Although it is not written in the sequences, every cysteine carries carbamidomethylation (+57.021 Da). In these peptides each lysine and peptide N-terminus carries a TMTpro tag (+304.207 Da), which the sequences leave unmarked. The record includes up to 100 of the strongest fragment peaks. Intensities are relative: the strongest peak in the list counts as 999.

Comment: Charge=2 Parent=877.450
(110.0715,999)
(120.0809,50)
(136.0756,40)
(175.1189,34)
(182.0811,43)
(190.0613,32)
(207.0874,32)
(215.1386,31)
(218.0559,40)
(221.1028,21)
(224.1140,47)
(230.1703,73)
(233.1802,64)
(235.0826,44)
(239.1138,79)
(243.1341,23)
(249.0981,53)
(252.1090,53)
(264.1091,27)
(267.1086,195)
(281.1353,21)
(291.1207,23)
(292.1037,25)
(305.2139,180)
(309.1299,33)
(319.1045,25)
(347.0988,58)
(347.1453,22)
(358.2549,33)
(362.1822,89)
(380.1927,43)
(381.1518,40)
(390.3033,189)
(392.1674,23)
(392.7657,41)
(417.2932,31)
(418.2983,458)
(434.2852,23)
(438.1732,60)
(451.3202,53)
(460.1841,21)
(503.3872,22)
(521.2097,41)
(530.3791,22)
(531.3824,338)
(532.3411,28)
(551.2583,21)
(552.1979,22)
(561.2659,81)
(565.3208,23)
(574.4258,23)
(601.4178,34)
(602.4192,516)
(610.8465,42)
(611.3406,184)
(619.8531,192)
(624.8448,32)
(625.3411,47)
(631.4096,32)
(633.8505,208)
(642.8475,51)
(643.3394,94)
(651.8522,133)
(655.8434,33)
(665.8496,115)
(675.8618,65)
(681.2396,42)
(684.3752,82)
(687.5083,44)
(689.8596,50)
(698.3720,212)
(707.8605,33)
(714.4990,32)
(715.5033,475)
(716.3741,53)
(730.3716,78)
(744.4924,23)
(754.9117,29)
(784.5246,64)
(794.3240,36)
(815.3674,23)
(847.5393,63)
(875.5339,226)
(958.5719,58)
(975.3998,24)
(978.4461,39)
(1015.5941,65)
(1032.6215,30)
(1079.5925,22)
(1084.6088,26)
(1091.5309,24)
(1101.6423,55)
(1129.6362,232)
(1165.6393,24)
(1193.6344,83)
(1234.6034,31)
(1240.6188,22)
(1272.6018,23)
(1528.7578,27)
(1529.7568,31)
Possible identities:
1. ILALCM[+15.9949]GNHELY [0.99]
PTMs: oxidation on M6; Formula: C71[13C]7H125N17[15N]2O22S2; Calculated monoisotopic mass: 1752.8864 Da; Intensity explained: 63%; Bonds covered: 10 of 11; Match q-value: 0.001; Cleavage: one end was not made by the enzyme; Residues whose order the peaks leave open: M6-G7
Fragment matches: 110.07 -> immonium H | 602.42 -> b3+ | 715.50 -> b4+ | 418.30 -> b1+ | 531.38 -> b2+ | 1129.64 -> b8-CH4SO+ | 875.53 -> b5+ | 267.11 -> internal HE | 390.30 -> a1+ | 305.21 -> tag ion | 665.85 -> b9++ | 362.18 -> internal HEL-H2O | 1193.63 -> b8+ | 561.27 -> y4+ | 239.11 -> internal HE-CO | 730.37 -> b10++ | 1015.59 -> b7-CH4SO+ | 847.54 -> a5+ | 438.17 -> internal GNHE | 958.57 -> b6-CH4SO+ | 252.11 -> internal NH | 249.10 -> internal HE-H2O | 224.11 -> internal NH-CO | 687.51 -> a4+ | 182.08 -> y1+ | 380.19 -> internal HEL | 381.15 -> internal NHE | 136.08 -> immonium Y | 309.13 -> internal GNH | 215.14 -> internal EL-CO | 319.10 -> internal M[+15.9949]GN | 1165.64 -> a8+ | 975.40 -> y8-CH4SO+ | 1272.60 -> y11-CH4SO+ | 574.43 -> a3+ | 243.13 -> internal EL | 815.37 -> y7-CH4SO+ | 503.39 -> a2+ | 1079.59 -> b7+

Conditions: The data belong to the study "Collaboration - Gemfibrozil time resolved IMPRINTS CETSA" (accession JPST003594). This one is from Homo sapiens. Recorded for this sample: strain: PC3; fraction: 17. For digestion, trypsin was used. Fragmentation was carried out by HCD, with Q Exactive as the instrument.